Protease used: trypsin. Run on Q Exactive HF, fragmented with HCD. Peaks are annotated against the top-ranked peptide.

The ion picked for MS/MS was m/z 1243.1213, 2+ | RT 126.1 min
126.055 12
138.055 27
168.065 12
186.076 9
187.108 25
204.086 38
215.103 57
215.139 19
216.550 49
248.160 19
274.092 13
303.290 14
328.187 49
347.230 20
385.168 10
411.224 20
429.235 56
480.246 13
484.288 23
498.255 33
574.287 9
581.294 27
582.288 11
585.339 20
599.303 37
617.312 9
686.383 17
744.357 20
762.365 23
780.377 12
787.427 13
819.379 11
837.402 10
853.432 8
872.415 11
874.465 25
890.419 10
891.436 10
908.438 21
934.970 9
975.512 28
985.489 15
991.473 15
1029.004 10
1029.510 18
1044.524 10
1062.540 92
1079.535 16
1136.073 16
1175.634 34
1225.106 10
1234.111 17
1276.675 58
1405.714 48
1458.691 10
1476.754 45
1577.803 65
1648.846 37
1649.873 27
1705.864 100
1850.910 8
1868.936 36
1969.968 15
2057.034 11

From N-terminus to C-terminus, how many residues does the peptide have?
Residue count: 24.

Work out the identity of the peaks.
mz,ion
248.160,y2
347.230,y3
484.288,y4
585.339,y5
686.383,y6
787.427,y7
874.465,y8
975.512,y9
1062.540,y10
1175.634,y11
1276.675,y12
1405.714,y13
1476.754,y14
1577.803,y15
1648.846,y16
1705.864,y17
853.432,y17++
1868.936,y18
934.970,y18++
1969.968,y19
985.489,y19++
1029.004,y20++
1079.535,y21++
1136.073,y22++
215.103,b2
328.187,b3
429.235,b4
617.312,b6
780.377,b7
837.402,b8
908.438,b9
1044.524,y10-H2O
1850.910,y18-H2O
411.224,b4-H2O
498.255,b5-H2O
599.303,b6-H2O
762.365,b7-H2O
819.379,b8-H2O
890.419,b9-H2O
991.473,b10-H2O
187.108,a2
1234.111,parent-H2O++
215.139,LT internal
1029.510,y20++ 13C

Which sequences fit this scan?
DVLTSTYGATAETLSTSTTTHVTK 99%

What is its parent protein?
Band 4.1-like protein 1 (EPB41L1, Q9H4G0), residues 790 to 813.

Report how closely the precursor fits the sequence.
Since the calculated m/z is 1243.1188, the error works out to +2.0 ppm.

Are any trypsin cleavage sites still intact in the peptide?
No site was missed.

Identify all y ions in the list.
y2, y3, y4, y5, y6, y7, y8, y9, y10, y11, y12, y13, y14, y15, y16, y17, y18, y19, y20, y21 and y22.